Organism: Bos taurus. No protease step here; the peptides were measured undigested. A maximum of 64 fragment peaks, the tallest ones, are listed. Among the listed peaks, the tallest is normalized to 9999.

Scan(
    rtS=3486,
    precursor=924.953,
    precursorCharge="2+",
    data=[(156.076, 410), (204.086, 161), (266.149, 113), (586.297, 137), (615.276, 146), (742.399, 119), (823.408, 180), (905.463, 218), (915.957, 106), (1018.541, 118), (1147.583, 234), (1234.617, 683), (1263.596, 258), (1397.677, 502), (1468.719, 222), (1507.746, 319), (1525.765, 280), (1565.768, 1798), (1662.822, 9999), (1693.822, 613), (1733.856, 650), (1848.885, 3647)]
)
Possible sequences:
- DAPPAYSELYRPSFVH (very strong, 99%)
Modifications: none; Theoretical neutral mass: 1847.8842 Da; Intensity explained: 96%; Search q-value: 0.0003; Protein: DAZ-associated protein 2 (DAZAP2, Q3T0K9); Position in protein: 37-52; Protein's organism: Bos taurus; Neutral mass: 1847.891 Da; Order taken from the database: P12-V15
Fragment matches:
1662.822 → y14
1848.885 → prec
1565.768 → y13
1234.617 → y10
1733.856 → y15
1693.822 → b15
1397.677 → y11
156.076 → y1
1263.596 → b11
1147.583 → y9
1468.719 → y12
905.463 → y7
823.408 → y14-NH3++
615.276 → b6
586.297 → y5
742.399 → y6
1018.541 → y8
266.149 → internal-APP